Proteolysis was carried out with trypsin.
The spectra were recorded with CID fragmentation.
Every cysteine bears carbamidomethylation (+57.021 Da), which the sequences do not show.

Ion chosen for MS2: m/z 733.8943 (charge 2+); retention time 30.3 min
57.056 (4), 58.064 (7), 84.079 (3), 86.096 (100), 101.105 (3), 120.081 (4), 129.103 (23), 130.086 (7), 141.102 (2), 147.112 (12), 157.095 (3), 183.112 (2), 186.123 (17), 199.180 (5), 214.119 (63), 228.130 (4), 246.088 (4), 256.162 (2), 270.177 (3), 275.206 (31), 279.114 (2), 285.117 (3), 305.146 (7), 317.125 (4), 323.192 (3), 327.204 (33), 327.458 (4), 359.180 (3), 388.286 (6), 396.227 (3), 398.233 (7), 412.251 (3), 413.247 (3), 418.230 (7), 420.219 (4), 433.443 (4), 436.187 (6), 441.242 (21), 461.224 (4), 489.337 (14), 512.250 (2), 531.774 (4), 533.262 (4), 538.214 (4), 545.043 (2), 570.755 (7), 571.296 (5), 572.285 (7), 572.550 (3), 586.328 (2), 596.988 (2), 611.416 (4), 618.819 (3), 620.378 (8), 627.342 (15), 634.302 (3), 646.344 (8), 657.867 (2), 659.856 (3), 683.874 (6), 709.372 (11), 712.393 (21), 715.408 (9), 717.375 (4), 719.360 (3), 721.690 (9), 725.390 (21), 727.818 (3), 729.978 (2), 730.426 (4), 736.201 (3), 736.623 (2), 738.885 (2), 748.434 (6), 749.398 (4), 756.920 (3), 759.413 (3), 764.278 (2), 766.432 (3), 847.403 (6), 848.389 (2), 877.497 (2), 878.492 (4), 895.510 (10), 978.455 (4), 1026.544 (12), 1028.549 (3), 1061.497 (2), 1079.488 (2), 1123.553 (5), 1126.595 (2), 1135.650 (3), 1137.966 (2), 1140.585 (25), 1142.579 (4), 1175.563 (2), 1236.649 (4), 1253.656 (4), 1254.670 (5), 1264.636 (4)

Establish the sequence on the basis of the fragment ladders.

With m/z 733.8943 and charge 2+, the precursor has a neutral mass of 1465.774 Da.

The y series goes from the C-terminus, and its starting value is water plus a proton (19.018):
y1 147.112: +128.094 = K
y2 275.206: +128.094 = K
y3 388.286: +113.080 = L/I
y4 489.337: +101.051 = T
y5 620.378: +131.041 = M
y6 748.434: +128.056 = Q
y7 895.510: +147.076 = F
y8 1026.544: +131.034 = M
y9 1140.585: +114.041 = N
y10 1253.656: +113.071 = L/I
MH+ exceeds the last y ion by 213.13, corresponding to a gap that could be G + R, or N + V

b series, read from the N-terminus, beginning at a proton (1.007):
b2 214.119: +213.112 = a gap that could be G + R, or N + V
b3 327.204: +113.085 = L/I
b4 441.242: +114.038 = N
b5 572.285: +131.043 = M
b6 719.360: +147.075 = F
b7 847.403: +128.043 = Q
b8 978.455: +131.052 = M
b9 1079.488: +101.033 = T
From the end of the b ladder to the whole peptide (MH+, less water): 369.28 = a gap, left open

From these steps alone: [gap 213.112]LNMFQMTLKK. L = Leu or Ile.

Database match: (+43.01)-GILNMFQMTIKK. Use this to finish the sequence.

213.112: (+43.01)-GI, 213.111 by calculation
The peptide's calculated mass is 1465.779 Da.

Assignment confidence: 0.90
Ion assignments: 84.079 [imm(K-NH3)]; 86.096 [imm(L/I)]; 120.081 [imm(F)]; 129.103 [y1-H2O+]; 130.086 [y1-NH3+]; 147.112 [y1+]; 186.123 [a2+]; 214.119 [b2+]; 246.088 [int(NM)]; 275.206 [y2+]; 279.114 [int(MF)]; 327.204 [b3+]; 388.286 [y3+]; 413.247 [a4+]; 441.242 [b4+]; 489.337 [y4+]; 538.214 [int(MFQM)]; 572.285 [b5+]; 618.819 [y10-NH3++]; 620.378 [y5+]; 627.342 [y10++]; 683.874 [y11++]; 719.360 [b6+]; 725.390 [precursor-NH3++]; 730.426 [y6-H2O+]; 748.434 [y6+]; 847.403 [b7+]; 877.497 [y7-H2O+]; 878.492 [y7-NH3+]; 895.510 [y7+]; 978.455 [b8+]; 1026.544 [y8+]; 1061.497 [b9-H2O+]; 1079.488 [b9+]; 1123.553 [y9-NH3+]; 1140.585 [y9+]; 1175.563 [b10-NH3+]; 1236.649 [y10-NH3+]; 1253.656 [y10+]